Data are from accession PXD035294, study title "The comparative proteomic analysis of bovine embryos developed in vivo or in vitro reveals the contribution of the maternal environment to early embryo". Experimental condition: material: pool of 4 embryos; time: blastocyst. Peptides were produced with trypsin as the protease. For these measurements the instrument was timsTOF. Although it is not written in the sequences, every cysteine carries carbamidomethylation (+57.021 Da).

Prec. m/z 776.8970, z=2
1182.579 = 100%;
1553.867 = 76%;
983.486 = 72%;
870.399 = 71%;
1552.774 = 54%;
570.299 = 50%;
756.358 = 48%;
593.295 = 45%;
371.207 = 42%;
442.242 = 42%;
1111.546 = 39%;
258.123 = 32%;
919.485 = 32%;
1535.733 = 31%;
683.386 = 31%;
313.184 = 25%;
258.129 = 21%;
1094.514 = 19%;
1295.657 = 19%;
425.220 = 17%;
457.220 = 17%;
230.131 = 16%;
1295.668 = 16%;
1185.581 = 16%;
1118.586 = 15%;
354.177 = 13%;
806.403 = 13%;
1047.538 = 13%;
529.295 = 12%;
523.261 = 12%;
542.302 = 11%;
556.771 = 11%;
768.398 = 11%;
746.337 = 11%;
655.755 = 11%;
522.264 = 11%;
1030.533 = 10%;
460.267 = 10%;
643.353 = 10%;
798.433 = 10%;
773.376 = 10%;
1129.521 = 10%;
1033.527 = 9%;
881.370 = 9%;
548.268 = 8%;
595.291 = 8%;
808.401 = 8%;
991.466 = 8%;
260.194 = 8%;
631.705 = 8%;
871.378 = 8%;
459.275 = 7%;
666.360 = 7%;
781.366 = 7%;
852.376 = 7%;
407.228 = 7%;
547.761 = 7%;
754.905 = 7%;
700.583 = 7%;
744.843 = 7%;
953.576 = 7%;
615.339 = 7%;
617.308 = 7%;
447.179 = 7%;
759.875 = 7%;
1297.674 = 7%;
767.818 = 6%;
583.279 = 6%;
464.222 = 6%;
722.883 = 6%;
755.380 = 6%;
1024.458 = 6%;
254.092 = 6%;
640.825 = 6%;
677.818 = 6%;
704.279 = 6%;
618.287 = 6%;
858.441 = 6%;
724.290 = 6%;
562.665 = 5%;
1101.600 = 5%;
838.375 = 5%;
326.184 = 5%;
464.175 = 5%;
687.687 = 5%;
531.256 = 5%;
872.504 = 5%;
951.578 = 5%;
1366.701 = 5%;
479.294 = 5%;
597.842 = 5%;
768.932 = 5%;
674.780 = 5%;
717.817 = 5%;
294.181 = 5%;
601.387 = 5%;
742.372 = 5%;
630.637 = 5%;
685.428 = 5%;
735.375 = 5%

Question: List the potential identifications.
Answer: WAIAQLNYADM[+15.9949]LK
Estimated confidence: 0.99
Competing matches: none

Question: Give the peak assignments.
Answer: 1182.579 y10, 983.486 y8, 870.399 y7, 1552.774 prec, 570.299 b5, 756.358 y6, 593.295 y5, 371.207 b3, 442.242 b4, 1111.546 y9, 258.123 b2, 919.485 y8-CH4SO, 683.386 b6, 313.184 internal IAQ, 1094.514 y9-NH3, 230.131 a2, 1295.668 y11, 1118.586 y10-CH4SO, 806.403 y7-CH4SO, 1047.538 y9-CH4SO, 529.295 y5-CH4SO, 522.264 y4, 1129.521 b10-NH3, 260.194 y2, 666.360 b6-NH3, 407.228 y3, 547.761 y9-NH3++, 583.279 y10-NH3++, 464.175 internal NYAD, 1366.701 y12

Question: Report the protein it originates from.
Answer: Cytoplasmic dynein 1 heavy chain 1 (DYNC1H1, E1BDX8), residues 3420 to 3432.

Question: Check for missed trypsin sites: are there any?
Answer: Missed cleavages: none.

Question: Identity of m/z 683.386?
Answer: m/z 683.386 = b6; the first 6 residues (WAIAQL), charge 1+.